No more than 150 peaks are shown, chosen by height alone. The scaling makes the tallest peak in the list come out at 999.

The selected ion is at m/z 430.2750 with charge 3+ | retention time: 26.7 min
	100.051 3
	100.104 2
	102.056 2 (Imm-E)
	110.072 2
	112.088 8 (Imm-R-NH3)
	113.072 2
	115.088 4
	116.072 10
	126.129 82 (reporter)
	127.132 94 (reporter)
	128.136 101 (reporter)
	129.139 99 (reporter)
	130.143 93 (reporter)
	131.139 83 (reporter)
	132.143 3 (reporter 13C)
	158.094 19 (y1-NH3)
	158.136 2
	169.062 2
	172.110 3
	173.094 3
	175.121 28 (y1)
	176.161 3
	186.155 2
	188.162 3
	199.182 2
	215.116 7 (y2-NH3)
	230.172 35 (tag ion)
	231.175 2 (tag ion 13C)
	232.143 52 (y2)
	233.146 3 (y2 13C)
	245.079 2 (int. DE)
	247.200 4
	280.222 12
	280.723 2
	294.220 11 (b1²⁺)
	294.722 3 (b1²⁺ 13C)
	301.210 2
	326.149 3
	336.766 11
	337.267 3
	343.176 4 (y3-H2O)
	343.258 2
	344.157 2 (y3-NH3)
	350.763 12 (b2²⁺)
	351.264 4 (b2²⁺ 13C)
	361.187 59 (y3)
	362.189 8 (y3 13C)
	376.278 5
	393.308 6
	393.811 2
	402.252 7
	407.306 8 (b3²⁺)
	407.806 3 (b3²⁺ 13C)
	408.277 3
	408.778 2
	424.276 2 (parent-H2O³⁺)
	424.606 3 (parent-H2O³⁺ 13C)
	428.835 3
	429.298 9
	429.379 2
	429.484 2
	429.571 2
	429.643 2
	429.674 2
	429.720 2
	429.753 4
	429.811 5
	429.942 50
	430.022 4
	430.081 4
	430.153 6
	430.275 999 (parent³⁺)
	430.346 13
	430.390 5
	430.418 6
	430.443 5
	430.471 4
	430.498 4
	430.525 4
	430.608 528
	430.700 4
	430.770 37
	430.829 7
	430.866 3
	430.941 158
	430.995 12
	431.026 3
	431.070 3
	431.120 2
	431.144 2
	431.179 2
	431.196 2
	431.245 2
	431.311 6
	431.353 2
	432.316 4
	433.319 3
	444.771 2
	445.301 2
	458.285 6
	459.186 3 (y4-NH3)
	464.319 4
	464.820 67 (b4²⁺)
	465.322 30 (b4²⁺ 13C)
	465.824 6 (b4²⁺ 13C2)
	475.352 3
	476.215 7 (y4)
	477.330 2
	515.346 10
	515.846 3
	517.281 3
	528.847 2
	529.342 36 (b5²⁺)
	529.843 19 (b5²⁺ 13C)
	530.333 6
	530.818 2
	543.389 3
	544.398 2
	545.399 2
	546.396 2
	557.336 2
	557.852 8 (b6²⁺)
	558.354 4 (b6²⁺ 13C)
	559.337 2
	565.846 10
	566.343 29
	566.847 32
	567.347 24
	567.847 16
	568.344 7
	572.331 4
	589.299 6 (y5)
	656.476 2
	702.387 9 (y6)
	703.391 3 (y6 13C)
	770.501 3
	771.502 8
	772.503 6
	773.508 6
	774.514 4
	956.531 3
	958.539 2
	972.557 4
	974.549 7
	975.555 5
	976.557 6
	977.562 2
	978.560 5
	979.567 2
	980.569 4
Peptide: [+229.1629]-K[+229.1629]LLDEGR
Estimated confidence: 0.99
PTMs: a TMT 6/10/11-plex tag on the N-terminus and a TMT 6/10/11-plex tag on K1
Precursor error: +8.9 ppm
Measured neutral mass: 1287.803 Da

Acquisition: The digest was prepared with trypsin. Acquired with HCD fragmentation.